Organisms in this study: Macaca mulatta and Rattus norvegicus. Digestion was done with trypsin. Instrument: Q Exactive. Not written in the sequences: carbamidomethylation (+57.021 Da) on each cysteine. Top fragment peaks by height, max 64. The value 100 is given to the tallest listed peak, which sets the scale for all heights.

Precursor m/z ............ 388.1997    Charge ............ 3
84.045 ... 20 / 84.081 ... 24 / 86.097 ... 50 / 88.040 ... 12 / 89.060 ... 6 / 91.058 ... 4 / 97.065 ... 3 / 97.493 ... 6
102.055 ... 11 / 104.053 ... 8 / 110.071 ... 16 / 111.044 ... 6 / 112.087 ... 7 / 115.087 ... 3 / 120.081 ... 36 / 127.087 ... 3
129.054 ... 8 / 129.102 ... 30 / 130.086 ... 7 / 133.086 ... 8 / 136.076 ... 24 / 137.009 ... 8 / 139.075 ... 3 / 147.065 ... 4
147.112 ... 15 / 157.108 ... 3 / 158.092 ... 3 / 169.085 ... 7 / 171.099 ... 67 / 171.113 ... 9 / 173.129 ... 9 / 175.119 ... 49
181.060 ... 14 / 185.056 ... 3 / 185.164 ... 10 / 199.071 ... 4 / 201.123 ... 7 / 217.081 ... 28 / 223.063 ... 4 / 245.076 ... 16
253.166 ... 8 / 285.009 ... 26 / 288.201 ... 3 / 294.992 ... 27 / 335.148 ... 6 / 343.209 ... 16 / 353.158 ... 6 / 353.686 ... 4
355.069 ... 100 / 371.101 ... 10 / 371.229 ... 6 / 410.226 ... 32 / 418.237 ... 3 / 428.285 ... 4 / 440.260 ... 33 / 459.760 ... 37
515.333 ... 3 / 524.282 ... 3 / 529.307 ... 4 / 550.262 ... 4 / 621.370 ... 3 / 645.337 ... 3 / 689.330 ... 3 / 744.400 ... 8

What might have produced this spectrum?
DEVLRYPDR (confidence 99%)

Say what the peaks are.
ion	m/z
y_1	175.119
y_4	550.262
y_5++	353.686
y_6++	410.226
y_7++	459.760
y_8++	524.282
b_2	245.076
y_1-H2O	157.108
y_1-NH3	158.092
y_5-NH3	689.330
a_1	88.040
a_2	217.081
immonium E-H2O	84.045
immonium L/I	86.097
immonium E	102.055
immonium R-NH3	112.087
immonium Y	136.076

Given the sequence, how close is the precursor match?
The expected m/z is 388.1999, making the error -0.5 ppm.